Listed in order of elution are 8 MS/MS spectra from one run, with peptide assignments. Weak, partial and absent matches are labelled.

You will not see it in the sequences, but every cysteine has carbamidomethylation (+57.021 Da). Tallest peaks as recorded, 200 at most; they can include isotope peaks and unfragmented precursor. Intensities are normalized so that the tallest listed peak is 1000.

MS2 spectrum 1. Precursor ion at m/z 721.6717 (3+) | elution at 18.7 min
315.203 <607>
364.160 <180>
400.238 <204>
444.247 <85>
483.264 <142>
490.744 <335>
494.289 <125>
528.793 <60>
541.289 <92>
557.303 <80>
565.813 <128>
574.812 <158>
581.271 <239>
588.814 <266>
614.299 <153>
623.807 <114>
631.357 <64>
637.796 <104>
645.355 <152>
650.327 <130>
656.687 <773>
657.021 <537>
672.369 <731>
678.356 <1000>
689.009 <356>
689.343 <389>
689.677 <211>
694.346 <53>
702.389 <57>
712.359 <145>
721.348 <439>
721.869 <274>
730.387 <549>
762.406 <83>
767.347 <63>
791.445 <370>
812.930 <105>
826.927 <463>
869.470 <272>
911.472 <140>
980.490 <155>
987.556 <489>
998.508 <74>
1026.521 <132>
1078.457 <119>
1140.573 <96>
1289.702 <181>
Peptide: VRANS[+79.9663]KSEGS[+79.9663]PVLPHEPAK, 0.45 or VRANSKS[+79.9663]EGS[+79.9663]PVLPHEPAK, 0.40
Positional isomers that this scan does not fully resolve.
Protein's organism: Homo sapiens
Peak annotations (top candidate): y3 +PAK (315.203), y4 +E (444.247), y6 +PH (678.356), y7 +L (791.445), y9 +PV (987.556), y9^2 (494.289), y10-H3PO4^2 (528.793), y11-H3PO4^2 (557.303), b9-H3PO4 (911.472), b10-H3PO4 (1078.457), b12-H3PO4^2 (637.796), b13-H3PO4^2 (694.346), parent-H3PO4^3 (689.009), int PHE (364.160), parent-H3PO4^3+i (689.343), parent-H3PO4^3+2i (689.677)

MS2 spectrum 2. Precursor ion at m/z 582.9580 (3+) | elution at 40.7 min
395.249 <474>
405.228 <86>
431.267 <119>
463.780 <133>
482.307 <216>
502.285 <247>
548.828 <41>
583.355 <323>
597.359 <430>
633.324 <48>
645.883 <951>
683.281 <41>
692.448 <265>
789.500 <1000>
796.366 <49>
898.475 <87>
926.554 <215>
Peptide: SS[+79.9663]SDPPAVHPPLPPLR, 0.35 or S[+79.9663]SSDPPAVHPPLPPLR, 0.30 or SSS[+79.9663]DPPAVHPPLPPLR, 0.25
Positional isomers that this scan does not fully resolve.
Protein's organism: Homo sapiens
Peak annotations (top candidate): y4 (482.307), y6 +PL (692.448), y7 +P (789.500), y7^2 (395.249), y8 +H (926.554), y8^2 (463.780), y10^2 +AV (548.828), y11^2 +P (597.359), y12^2 +P (645.883)

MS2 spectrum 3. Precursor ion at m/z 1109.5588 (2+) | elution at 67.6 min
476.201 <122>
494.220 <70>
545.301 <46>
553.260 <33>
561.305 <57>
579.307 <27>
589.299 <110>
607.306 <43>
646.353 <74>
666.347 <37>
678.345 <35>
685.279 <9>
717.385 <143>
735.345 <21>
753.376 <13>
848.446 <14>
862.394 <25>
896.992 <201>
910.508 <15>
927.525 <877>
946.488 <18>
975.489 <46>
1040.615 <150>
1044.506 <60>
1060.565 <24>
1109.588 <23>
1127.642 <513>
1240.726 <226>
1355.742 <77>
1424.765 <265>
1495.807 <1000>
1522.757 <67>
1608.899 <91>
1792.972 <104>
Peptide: EPTPSIAS[+79.9663]DISLPIATQELR, 0.99
Protein's organism: Homo sapiens; Order taken from the database: E1-A7, P13-I14, Q17-R20
Peak annotations: y4 (545.301), y5 +T (646.353), y6 +A (717.385), y8 +PI (927.525), y9 +L (1040.615), y10 +S (1127.642), y11 +I (1240.726), y12 +D (1355.742), y13 +S[+79.9663] (1522.757), y8-NH3 (910.508), y13-H3PO4 (1424.765), y13-NH3^2 (753.376), y14-H3PO4 (1495.807), y15-H3PO4 (1608.899), y17-H3PO4 (1792.972), y17-H3PO4^2 (896.992), b5-H2O (494.220), b6-H2O (607.306), b7-H2O (678.345), parent-H3PO4^2 (1060.565)

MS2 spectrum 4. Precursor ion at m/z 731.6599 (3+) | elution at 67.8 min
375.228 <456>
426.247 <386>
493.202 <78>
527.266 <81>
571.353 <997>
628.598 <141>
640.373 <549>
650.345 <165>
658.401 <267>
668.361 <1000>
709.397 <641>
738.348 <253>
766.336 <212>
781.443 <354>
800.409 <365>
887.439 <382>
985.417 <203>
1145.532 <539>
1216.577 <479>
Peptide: SGS[+79.9663]IVELIAGGGSSCS[+79.9663]PVLSR, 0.55 or S[+79.9663]GSIVELIAGGGSSCS[+79.9663]PVLSR, 0.35
Positional isomers that this scan does not fully resolve.
Protein's organism: Homo sapiens
Peak annotations (top candidate): y3 +LSR (375.228), y5 +PV (571.353), y6 +S[+79.9663] (738.348), y8 +SC (985.417), y8^2 (493.202), b7 (766.336), y6-H3PO4 (640.373), y7-H3PO4 (800.409), y8-H3PO4 (887.439), y12-H3PO4 (1145.532), y13-H3PO4 (1216.577), b7-H3PO4 (668.361), b8-H3PO4 (781.443)

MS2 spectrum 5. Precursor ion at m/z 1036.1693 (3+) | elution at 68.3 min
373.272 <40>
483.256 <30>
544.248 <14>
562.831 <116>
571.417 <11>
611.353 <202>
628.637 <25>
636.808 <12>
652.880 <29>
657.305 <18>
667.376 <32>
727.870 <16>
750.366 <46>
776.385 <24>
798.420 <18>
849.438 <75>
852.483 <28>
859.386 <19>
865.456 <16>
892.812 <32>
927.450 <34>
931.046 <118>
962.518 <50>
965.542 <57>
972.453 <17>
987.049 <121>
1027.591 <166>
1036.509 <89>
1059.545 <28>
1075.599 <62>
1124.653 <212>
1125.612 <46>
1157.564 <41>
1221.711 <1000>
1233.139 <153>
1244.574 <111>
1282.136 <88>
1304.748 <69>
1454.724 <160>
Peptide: DMSPLSETEMALGKDVT[+79.9663]PPPETEVVLIK, 0.90
Protein's organism: Homo sapiens; Order taken from the database: D1-L5, S6-T17, P20-E23, V24-K28
Peak annotations: y5 (571.417), y9 (1027.591), y10 +P (1124.653), y10^2 (562.831), y11 +P (1221.711), y11^2 (611.353), y23^2 (1282.136), b5 (544.248), y12-H3PO4 (1304.748), y12-H3PO4^2 (652.880), y16-H3PO4^2 (852.483), y23-H3PO4^2 (1233.139), int PLSETE (657.305)

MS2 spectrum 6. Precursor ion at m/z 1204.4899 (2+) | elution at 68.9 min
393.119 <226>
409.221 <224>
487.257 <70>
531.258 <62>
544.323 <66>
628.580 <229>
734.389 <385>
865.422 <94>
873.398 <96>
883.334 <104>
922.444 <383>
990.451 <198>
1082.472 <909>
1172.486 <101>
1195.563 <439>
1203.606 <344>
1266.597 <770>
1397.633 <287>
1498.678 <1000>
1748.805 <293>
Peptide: NNS[+79.9663]YTSYTMAICGMPLDSFR, 0.45 or NNSYT[+79.9663]SYTMAICGMPLDSFR, 0.30 or NNSY[+79.9663]TSYTMAICGMPLDSFR, 0.15 or NNSYTS[+79.9663]YTMAICGMPLDSFR, 0.10
Positional isomers that this scan does not fully resolve.
Protein's organism: Homo sapiens
Peak annotations (top candidate): y3 +SFR (409.221), y6 +PLD (734.389), y7 +M (865.422), y8 +G (922.444), y9 +C (1082.472), y10 +I (1195.563), y11 +A (1266.597), y12 +M (1397.633), y13 +T (1498.678), y15 +SY (1748.805)

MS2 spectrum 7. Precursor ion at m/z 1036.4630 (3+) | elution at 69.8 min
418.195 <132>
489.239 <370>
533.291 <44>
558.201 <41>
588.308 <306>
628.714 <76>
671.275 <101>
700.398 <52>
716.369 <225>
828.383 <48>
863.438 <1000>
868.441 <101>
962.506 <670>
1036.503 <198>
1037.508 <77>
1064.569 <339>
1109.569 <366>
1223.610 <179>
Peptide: ITVNPDS[+79.9663]EELFSDNENNFVFQVANER, 0.35 or ITVNPDSEELFS[+79.9663]DNENNFVFQVANER, 0.30 or IT[+79.9663]VNPDSEELFSDNENNFVFQVANER, 0.25
Positional isomers that this scan does not fully resolve.
Protein's organism: Homo sapiens
Peak annotations (top candidate): y4 (489.239), y5 +V (588.308), y6 +Q (716.369), y7 +F (863.438), y8 +V (962.506), y9 +F (1109.569), y10 +N (1223.610)

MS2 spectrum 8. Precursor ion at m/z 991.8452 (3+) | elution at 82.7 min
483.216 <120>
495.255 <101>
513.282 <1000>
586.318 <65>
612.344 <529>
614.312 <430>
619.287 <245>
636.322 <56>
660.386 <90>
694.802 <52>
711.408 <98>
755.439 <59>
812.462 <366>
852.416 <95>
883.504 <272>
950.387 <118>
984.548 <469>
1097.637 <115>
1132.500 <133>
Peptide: VGSAADIPINISETDLS[+79.9663]LLTATVVPPSGR, 0.70 or VGSAADIPINIS[+79.9663]ETDLSLLTATVVPPSGR, 0.10 or VGSAADIPINISET[+79.9663]DLSLLTATVVPPSGR, 0.05
Positional isomers that this scan does not fully resolve.
Protein's organism: Homo sapiens
Peak annotations (top candidate): y5 (513.282), y6 +V (612.344), y7 +V (711.408), y8 +T (812.462), y9 +A (883.504), y10 +T (984.548), y11 +L (1097.637), b7 (614.312), b6-H2O (483.216), a7 (586.318)

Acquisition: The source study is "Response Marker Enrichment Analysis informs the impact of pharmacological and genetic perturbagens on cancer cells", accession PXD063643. The sample was sourced from Homo sapiens. This study builds and validates an enrichment method, Response Marker Enrichment Analysis, for inferring the effects of drugs on cancer cells from proteomics data. In this phosphoproteomics set, three acute myeloid leukaemia cell lines (P31/FUJ, MV4-11, HL-60) were treated with cytarabine for 2, 6 or 24 hours or left as controls, in triplicate, to build compound activity marker signatures. Sample conditions: strain: P31/FUJ; material: acute myeloid leukaemia cell line cells; health: acute myeloid leukaemia; treatment: cytarabine; dose: 2 µM; time: 24 h; extract: phosphopeptide enrichment (TiO2). The proteins had been digested by trypsin. Instrument used: Q Exactive.